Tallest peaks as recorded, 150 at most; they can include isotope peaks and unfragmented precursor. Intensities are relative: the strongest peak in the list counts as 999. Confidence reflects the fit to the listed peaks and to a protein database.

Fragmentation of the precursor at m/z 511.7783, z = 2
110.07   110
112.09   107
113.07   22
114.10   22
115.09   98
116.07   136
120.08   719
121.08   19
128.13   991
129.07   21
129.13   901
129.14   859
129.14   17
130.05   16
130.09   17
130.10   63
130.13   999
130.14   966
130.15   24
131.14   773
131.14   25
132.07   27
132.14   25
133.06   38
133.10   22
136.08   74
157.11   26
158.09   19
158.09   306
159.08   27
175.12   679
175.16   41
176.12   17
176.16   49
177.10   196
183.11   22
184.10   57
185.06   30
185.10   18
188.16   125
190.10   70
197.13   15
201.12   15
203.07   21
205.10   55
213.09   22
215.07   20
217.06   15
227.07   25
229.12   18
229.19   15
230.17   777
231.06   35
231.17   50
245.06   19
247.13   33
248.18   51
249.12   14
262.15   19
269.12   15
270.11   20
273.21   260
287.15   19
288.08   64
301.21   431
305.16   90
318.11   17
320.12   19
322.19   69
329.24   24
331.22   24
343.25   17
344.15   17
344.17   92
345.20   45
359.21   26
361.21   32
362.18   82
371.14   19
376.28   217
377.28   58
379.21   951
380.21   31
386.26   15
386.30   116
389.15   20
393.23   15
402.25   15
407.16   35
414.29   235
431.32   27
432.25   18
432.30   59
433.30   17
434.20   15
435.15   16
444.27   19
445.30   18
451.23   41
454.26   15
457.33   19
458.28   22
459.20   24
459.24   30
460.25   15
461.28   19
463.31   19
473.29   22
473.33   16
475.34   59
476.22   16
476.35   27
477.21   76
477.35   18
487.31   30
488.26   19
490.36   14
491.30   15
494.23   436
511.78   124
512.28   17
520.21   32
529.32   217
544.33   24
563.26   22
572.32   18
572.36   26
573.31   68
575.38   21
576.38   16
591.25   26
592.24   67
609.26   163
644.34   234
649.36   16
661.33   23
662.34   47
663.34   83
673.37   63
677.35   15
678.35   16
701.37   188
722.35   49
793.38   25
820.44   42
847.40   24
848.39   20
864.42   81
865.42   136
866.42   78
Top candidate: (tmt)-AVEDGFR [good]
Calculated monoisotopic mass: 1021.5395 Da
Mass error: +2.4 ppm
Matched intensity: 74%
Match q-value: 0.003
Protein: Ephrin type-A receptor 10 (EPHA10, Q5JZY3)
Residues: 858-864
Protein's organism: Homo sapiens
Observed mass: 1021.542 Da
Residues whose order the peaks leave open: V2-E3
Fragment annotation: 112.09 is imm(R-NH3), 120.08 is imm(F), 121.08 is imm(F) iso1, 128.13 is reporter, 129.13 is reporter, 129.14 is reporter, 129.14 is reporter, 130.13 is reporter, 130.14 is reporter, 130.15 is reporter, 131.14 is reporter, 131.14 is reporter, 132.14 is reporter iso1, 157.11 is y1-H2O, 158.09 is y1-NH3, 175.12 is y1, 176.12 is y1 iso1, 177.10 is GF-CO internal, 201.12 is VE-CO internal, 205.10 is GF internal, 229.12 is VE internal, 230.17 is cleaved tag, 231.17 is cleaved tag iso1, 273.21 is a1, 301.21 is b1, 305.16 is y2-NH3, 320.12 is DGF internal, 322.19 is y2, 344.15 is VED internal, 362.18 is y3-NH3, 379.21 is y3, 380.21 is y3 iso1, 476.22 is y4-H2O, 477.21 is y4-NH3, 494.23 is y4, 511.78 is p++, 512.28 is p++ iso1, 529.32 is b3, 644.34 is b4, 673.37 is a5, 701.37 is b5, 722.35 is y6

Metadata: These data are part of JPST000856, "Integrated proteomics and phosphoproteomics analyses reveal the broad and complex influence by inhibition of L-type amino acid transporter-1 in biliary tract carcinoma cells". Taxon: Homo sapiens. Sample details: strain: KKU-213; material: biliary tract cancer cells; extract: whole proteome. Protease used: trypsin. Note that the instrument was Q Exactive.